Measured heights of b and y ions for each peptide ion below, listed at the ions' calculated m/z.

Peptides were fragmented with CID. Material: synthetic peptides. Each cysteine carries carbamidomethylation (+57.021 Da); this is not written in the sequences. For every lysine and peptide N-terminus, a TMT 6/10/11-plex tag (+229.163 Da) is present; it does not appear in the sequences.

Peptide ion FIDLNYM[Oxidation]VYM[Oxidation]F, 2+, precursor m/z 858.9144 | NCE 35
313.122 187 y_2
377.239 21 b_1
476.185 375 y_3
490.323 52 b_2
575.253 114 y_4
605.350 52 b_3
718.434 114 b_4
722.289 156 y_5
832.477 198 b_5
885.352 94 y_6
995.540 271 b_6
999.395 73 y_7
1112.479 21 y_8
1142.575 406 b_7
1227.506 42 y_9
1241.644 999 b_8
1340.590 10 y_10
1404.707 541 b_9

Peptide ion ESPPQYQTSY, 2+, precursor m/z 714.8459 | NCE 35
269.113 193 y_2
359.213 226 b_1
370.161 387 y_3
446.245 677 b_2
498.219 290 y_4
543.298 290 b_3
640.350 64 b_4
661.283 483 y_5
768.409 677 b_5
886.394 32 y_7
931.472 612 b_6
983.447 516 y_8
1059.531 999 b_7
1070.479 129 y_9
1160.578 355 b_8

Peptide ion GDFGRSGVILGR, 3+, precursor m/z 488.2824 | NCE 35
175.119 20 y_1
345.224 30 y_3
381.708 70 b_5²⁺
402.219 470 b_2
425.224 20 b_6²⁺
429.269 10 y_8²⁺
453.735 30 b_7²⁺
457.780 10 y_9²⁺
458.309 50 y_4
503.269 20 b_8²⁺
531.314 999 y_10²⁺
549.287 50 b_3
559.811 90 b_9²⁺
588.828 10 y_11²⁺
606.308 20 b_4
614.398 20 y_6
616.353 60 b_10²⁺
644.864 110 b_11²⁺
701.430 50 y_7

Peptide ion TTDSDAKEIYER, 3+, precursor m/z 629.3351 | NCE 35
304.162 10 y_2
331.218 40 b_1
432.266 40 b_2
467.225 30 y_3
533.808 30 y_6²⁺
547.292 480 b_3
569.327 999 y_7²⁺
580.309 130 y_4
589.327 150 b_7²⁺
634.325 20 b_4
653.848 420 b_8²⁺
670.356 839 y_9²⁺
709.352 50 y_5
710.390 320 b_9²⁺
727.870 40 y_10²⁺
749.352 609 b_5
778.394 110 y_11²⁺
791.922 240 b_10²⁺
820.389 30 b_6
856.443 609 b_11²⁺
1555.780 10 y_11

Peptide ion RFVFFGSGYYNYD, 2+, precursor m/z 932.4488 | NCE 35
297.108 20 y_2
386.271 40 b_1
411.151 10 y_3
492.287 20 b_6²⁺
533.340 30 b_2
535.803 20 b_7²⁺
564.314 50 b_8²⁺
574.214 30 y_4
632.408 140 b_3
645.845 180 b_9²⁺
727.377 290 b_10²⁺
737.278 50 y_5
779.477 120 b_4
784.398 999 b_11²⁺
794.299 679 y_6
865.930 869 b_12²⁺
881.331 120 y_7
983.566 40 b_6
1070.599 40 b_7
1085.421 20 y_9
1127.620 100 b_8
1232.490 20 y_10
1290.683 110 b_9
1331.558 20 y_11
1453.747 50 b_10
1567.790 40 b_11

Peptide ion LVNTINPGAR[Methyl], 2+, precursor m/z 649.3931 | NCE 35
189.135 50 y_1
260.172 10 y_2
317.193 10 y_3
343.254 569 b_1
371.714 10 y_7²⁺
414.246 350 y_4
442.323 380 b_2
528.289 210 y_5
556.366 260 b_3
641.373 420 y_6
657.413 210 b_4
742.421 270 y_7
770.497 360 b_5
856.464 849 y_8
884.540 999 b_6
955.532 879 y_9
1038.615 130 b_8
1109.652 290 b_9

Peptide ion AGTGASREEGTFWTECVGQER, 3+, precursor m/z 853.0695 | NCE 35
301.207 125 b_1
358.229 62 b_2
415.738 187 b_7²⁺
459.276 125 b_3
480.259 125 b_8²⁺
489.242 250 y_4
516.298 125 b_4
544.780 562 b_9²⁺
573.291 62 b_10²⁺
587.335 187 b_5
588.310 250 y_5
623.815 187 b_11²⁺
656.293 125 y_10²⁺
674.367 125 b_6
697.349 437 b_12²⁺
706.817 187 y_11²⁺
748.341 562 y_6
790.389 624 b_13²⁺
799.849 999 y_13²⁺
840.913 375 b_14²⁺
877.383 187 y_7
905.434 375 b_15²⁺
942.421 187 y_15²⁺
959.511 62 b_8
978.431 624 y_8
985.937 562 y_16²⁺
1021.455 187 y_17²⁺
1034.983 187 b_17²⁺
1049.966 187 y_18²⁺
1063.494 312 b_18²⁺
1100.490 187 y_19²⁺
1127.523 312 b_19²⁺
1129.001 500 y_20²⁺
1145.575 62 b_10
1164.510 812 y_9
1192.045 687 b_20²⁺
1311.579 125 y_10
1393.691 62 b_12
1412.626 62 y_11
1469.648 375 y_12
1727.733 62 y_14